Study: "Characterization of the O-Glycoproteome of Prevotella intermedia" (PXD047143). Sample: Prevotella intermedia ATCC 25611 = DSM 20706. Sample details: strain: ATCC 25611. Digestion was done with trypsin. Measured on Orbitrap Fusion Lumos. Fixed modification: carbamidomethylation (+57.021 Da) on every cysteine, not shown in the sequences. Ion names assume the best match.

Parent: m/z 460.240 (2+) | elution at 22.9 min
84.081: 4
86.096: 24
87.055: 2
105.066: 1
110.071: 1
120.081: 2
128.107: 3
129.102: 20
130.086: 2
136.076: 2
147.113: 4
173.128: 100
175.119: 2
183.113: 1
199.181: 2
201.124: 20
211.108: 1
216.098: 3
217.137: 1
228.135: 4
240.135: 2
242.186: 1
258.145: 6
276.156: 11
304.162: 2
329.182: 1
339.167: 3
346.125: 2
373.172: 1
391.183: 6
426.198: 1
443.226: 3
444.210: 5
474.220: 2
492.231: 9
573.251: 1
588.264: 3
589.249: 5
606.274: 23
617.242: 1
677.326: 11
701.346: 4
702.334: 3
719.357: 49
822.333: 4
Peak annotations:
m/z 147.113: y1 +K
m/z 276.156: y2 +E
m/z 391.183: y3 +D
m/z 492.231: y4 +T
m/z 606.274: y5 +N
m/z 719.357: y6 +I
m/z 201.124: b2 +SI
m/z 129.102: y1-H2O
m/z 130.086: y1-NH3
m/z 258.145: y2-H2O
m/z 373.172: y3-H2O
m/z 474.220: y4-H2O
m/z 588.264: y5-H2O
m/z 589.249: y5-NH3
m/z 701.346: y6-H2O
m/z 702.334: y6-NH3
m/z 183.113: b2-H2O
m/z 173.128: a2
m/z 216.098: internal NT
m/z 228.135: internal IN
m/z 329.182: internal INT
m/z 346.125: internal TDE
m/z 444.210: internal INTD
m/z 84.081: imm(K-NH3)
m/z 86.096: imm(L/I)
m/z 87.055: imm(N)
Top hit: SIINTDEK (secure, 99%)
Elemental formula: C38H66N10O16; Share of listed intensity explained: 88%; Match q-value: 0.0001